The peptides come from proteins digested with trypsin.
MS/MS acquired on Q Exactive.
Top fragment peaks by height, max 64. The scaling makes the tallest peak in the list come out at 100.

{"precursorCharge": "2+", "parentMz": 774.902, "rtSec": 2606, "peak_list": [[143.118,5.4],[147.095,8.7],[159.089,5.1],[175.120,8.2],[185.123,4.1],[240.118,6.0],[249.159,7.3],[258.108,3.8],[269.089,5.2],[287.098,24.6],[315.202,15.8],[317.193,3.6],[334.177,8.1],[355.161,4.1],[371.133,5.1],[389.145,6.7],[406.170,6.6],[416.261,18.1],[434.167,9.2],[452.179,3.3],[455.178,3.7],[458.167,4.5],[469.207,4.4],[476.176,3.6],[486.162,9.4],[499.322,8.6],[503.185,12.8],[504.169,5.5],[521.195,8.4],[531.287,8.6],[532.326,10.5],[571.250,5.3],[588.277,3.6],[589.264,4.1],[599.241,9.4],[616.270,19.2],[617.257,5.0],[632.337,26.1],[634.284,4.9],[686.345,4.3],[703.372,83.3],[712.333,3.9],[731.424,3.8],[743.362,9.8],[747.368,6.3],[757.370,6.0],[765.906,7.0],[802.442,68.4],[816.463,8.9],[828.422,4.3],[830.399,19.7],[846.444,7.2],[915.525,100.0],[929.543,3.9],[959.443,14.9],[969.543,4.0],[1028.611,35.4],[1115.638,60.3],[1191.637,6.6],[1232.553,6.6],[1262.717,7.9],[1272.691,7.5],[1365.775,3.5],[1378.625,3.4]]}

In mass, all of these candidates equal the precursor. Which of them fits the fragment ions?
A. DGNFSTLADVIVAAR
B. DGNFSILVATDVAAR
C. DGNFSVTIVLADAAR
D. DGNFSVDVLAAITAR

The answer is B. b and y ions with a match: 9 for A, 17 for B, 9 for C and 8 for D.

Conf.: 0.99
Interpreted peaks: 175.120 y1, 269.089 b3-H2O, 287.098 b3, 317.193 y3, 406.170 a4, 416.261 y4, 434.167 b4, 503.185 b5-H2O, 504.169 b5-NH3, 521.195 b5, 531.287 y5, 616.270 b6-H2O, 617.257 b6-NH3, 632.337 y6, 634.284 b6, 686.345 y7-NH3, 703.372 y7, 747.368 b7, 765.906 precursor-H2O^2, 802.442 y8, 828.422 b8-H2O, 846.444 b8, 915.525 y9, 1028.611 y10, 1115.638 y11, 1262.717 y12